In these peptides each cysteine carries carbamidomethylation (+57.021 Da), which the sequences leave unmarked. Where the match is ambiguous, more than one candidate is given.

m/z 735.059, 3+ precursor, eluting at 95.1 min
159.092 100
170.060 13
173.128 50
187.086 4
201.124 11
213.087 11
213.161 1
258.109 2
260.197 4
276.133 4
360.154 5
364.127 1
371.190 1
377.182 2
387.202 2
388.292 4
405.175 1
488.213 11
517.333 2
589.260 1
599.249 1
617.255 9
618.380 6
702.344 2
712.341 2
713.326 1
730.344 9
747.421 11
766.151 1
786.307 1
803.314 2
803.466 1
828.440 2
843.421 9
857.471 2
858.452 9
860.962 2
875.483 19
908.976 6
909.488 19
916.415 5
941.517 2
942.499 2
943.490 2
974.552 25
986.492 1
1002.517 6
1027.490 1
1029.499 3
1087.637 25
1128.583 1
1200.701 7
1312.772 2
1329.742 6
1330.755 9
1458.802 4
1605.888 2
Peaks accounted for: 260.197 = y2; 388.292 = y3; 517.333 = y4; 618.380 = y5; 747.421 = y6; 875.483 = y7; 974.552 = y8; 1087.637 = y9; 1200.701 = y10; 1329.742 = y11; 908.976 = y15^2; 201.124 = b2; 387.202 = b3; 857.471 = y7-H2O; 858.452 = y7-NH3; 173.128 = a2; 213.087 = PD internal; 213.161 = LV internal; 258.109 = QE internal; 276.133 = FQ internal; 360.154 = PDF internal; 371.190 = QEL internal; 405.175 = FQE internal; 488.213 = PDFQ internal; 617.255 = PDFQE internal; 730.344 = PDFQEL internal; 159.092 = immonium W; 1330.755 = y11+i
Rank 1: SIWPDFQELLVQETEKLK (0.99)
PTMs: none
Molecular formula: C102H159N23O31
Theoretical neutral mass: 2202.1572 Da
Backbone bonds with an ion: 12 of 17
Organism: Sordaria macrospora
Measured neutral mass: 2202.155 Da

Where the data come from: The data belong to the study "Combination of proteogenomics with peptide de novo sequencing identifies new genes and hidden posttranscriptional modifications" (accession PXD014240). The specimen is from Sordaria macrospora. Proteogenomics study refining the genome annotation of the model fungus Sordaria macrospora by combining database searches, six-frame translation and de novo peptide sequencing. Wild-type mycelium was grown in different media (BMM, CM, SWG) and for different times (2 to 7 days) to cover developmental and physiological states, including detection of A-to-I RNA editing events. Sample conditions: strain: R19027 (wild type); genotype: wild type; genome: PRJNA391581; material: mycelium; time: 7 days; medium: BMM liquid medium; method: trypsin digestion, pH 8. The protease here was trypsin.